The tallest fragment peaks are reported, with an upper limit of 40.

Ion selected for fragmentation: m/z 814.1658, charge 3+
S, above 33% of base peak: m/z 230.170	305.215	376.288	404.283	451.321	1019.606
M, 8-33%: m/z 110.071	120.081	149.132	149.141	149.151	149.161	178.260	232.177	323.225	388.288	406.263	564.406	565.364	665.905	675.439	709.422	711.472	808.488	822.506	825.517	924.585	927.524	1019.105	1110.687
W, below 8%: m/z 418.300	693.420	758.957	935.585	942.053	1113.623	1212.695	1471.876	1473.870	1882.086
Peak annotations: b1 (404.28), y13²⁺ iso1 (1019.61), a1 (376.29), y1 (451.32), whole tag (305.22), y13²⁺ (1019.11), PGPK[+304.2071]QD internal (927.52), y2 (564.41), y4 (825.52), F immonium (120.08), b10²⁺ (808.49), y5 (924.59), y7 (1110.69), b7²⁺ (665.91), b8²⁺ (709.42), y3 (711.47), b9²⁺ (758.96)
Candidate: [+304.2071]-VPGPK[+304.2071]QDSVVNFLK[+304.2071]
ID confidence: confident
Modifications: a TMTpro tag on the N-terminus, a TMTpro tag on K5 and a TMTpro tag on K14
Molecular formula: C94[13C]21H189N21[15N]6O29
Calculated monoisotopic mass: 2439.4671 Da
Matched intensity: 61%
Bond coverage: 8 of 13
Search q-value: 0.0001
Source protein: Carnitine O-acetyltransferase (Crat, P47934)
Position in protein: 182-195
Likely also present: [+304.2071]-TVGLFLQGGK[+304.2071] [z=2] - y3 (565.36), b4 (675.44), y4 (693.42), b5 (822.51), b6 (935.59)

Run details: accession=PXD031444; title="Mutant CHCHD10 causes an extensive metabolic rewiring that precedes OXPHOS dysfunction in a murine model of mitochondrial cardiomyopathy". Sample species: Mus musculus. Sample details: material: heart. The proteins had been digested by trypsin. The peptide ions were fragmented by HCD; the mass spectrometer was Orbitrap Fusion Lumos.